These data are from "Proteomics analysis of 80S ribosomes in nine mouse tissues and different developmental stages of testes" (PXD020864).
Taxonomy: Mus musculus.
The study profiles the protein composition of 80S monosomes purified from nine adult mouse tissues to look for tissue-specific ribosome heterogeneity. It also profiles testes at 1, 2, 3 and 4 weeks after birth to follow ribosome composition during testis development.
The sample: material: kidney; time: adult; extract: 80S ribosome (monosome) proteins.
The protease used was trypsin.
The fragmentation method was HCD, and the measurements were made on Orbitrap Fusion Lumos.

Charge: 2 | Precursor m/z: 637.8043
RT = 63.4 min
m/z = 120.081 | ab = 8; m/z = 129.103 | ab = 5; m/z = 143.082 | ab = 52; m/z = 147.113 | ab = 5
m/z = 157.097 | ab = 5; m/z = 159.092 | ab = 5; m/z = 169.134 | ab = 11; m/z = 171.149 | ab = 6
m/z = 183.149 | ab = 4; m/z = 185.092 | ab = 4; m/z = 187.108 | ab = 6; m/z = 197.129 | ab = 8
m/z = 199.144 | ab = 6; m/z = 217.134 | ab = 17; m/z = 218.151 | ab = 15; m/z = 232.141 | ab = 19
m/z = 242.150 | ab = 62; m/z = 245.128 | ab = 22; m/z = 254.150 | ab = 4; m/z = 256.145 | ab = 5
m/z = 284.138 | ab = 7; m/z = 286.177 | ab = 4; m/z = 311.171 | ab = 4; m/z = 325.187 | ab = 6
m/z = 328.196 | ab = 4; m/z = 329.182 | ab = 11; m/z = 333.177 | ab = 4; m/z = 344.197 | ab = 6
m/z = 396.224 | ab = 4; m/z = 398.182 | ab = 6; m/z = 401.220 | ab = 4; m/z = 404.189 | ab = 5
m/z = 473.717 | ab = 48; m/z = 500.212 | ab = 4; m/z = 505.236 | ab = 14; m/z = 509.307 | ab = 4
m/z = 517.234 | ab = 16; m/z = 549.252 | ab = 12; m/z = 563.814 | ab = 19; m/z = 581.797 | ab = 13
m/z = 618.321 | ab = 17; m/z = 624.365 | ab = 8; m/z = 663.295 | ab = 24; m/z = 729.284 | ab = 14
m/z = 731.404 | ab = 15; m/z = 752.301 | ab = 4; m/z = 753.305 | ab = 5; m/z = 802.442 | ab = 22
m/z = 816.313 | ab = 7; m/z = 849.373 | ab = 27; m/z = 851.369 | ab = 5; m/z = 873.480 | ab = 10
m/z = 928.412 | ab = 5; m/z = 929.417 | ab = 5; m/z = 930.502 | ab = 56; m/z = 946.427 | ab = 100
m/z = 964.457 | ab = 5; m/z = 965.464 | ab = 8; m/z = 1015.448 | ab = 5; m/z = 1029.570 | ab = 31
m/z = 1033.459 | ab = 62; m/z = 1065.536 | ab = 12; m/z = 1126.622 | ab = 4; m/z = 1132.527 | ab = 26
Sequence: (+43.01)-VVSPWNSEDAK (prob. 75%)
Assigned peaks: 129.103 (y1-H2O), 143.082 (b1), 147.113 (y1), 157.097 (internal-SP-CO), 159.092 (Imm-W), 185.092 (internal-SP), 187.108 (internal-VS), 218.151 (y2), 242.150 (b2), 256.145 (internal-PW-CO), 284.138 (internal-PW), 311.171 (b3-H2O), 329.182 (b3), 333.177 (y3), 398.182 (internal-PWN), 473.717 (y8^2), 517.234 (y9^2), 549.252 (y5), 663.295 (y6), 729.284 (internal-PWNSED), 849.373 (y7), 928.412 (y8-H2O), 929.417 (y8-H2O iso1), 946.427 (y8), 1015.448 (y9-H2O), 1033.459 (y9), 1132.527 (y10)